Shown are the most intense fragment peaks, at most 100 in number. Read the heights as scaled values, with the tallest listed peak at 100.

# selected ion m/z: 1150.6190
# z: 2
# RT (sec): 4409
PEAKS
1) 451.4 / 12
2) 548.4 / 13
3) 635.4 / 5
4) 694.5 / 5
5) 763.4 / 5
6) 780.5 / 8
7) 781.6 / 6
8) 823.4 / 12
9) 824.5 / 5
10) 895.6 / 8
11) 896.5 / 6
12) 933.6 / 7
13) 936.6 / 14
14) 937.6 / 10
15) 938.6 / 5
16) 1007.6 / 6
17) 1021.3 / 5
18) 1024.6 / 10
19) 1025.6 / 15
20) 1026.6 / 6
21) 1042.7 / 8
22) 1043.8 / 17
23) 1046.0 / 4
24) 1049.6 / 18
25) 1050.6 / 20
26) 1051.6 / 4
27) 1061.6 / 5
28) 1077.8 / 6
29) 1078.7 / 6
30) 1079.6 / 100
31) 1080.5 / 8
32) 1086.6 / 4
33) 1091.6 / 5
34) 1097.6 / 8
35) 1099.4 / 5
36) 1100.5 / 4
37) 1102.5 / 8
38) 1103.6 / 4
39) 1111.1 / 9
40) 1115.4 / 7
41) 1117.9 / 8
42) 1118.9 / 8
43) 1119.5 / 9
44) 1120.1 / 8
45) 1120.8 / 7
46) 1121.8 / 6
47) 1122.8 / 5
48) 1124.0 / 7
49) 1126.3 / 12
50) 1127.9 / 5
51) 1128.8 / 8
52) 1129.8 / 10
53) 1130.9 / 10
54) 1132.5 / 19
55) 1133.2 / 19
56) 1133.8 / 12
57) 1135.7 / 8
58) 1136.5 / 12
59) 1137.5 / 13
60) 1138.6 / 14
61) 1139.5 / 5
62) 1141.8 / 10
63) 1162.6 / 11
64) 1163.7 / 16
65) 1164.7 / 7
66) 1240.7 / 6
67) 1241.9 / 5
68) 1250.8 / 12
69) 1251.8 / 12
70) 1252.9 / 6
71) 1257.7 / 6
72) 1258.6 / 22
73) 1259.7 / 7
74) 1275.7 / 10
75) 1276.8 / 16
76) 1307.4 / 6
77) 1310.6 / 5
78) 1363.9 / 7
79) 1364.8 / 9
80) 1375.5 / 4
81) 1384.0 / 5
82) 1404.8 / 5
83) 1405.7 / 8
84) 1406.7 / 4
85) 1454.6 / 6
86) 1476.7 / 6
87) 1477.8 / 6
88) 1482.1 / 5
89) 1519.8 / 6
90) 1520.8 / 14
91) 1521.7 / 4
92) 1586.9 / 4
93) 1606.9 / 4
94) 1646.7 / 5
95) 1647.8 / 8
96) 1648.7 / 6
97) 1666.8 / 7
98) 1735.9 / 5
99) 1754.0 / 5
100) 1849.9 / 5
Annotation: 451.4 = y(1)+; 635.4 = y(3)-NH3+; 694.5 = b(3)+; 763.4 = y(4)-NH3+; 780.5 = y(4)+; 823.4 = b(4)+; 824.5 = b(4)+ isotope; 895.6 = y(5)+; 936.6 = b(5)+; 937.6 = b(5)+ isotope; 1007.6 = y(6)-NH3+; 1024.6 = y(6)+; 1049.6 = b(6)+; 1137.5 = y(7)+; 1162.6 = b(7)+; 1250.8 = y(8)+; 1251.8 = y(8)+ isotope; 1257.7 = b(8)-H2O+; 1275.7 = b(8)+; 1363.9 = y(9)+; 1404.8 = b(9)+; 1519.8 = b(10)+; 1647.8 = b(11)+; 1648.7 = b(11)+ isotope
Peptide: (tmtpro)-MEEEILLLEDQNSK(tmtpro) as its M+1 isotope, 70%; else (tmtpro)-MEEEILLLEDQ(deam)NSK(tmtpro), 10%
A deamidated peptide is hard to tell from a heavier isotope of the unmodified one.
Measured neutral mass: 2299.223 Da (M+1 peak)

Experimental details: The sample derives from Homo sapiens. Experimental condition: strain: HEK293T; material: cultured cells; extract: AHA-labelled newly synthesized proteins, streptavidin enrichment. Proteins were cut into peptides with trypsin. Fragmentation by CID; spectra measured on Orbitrap Fusion Lumos. Fragment tolerance: 0.5 m/z.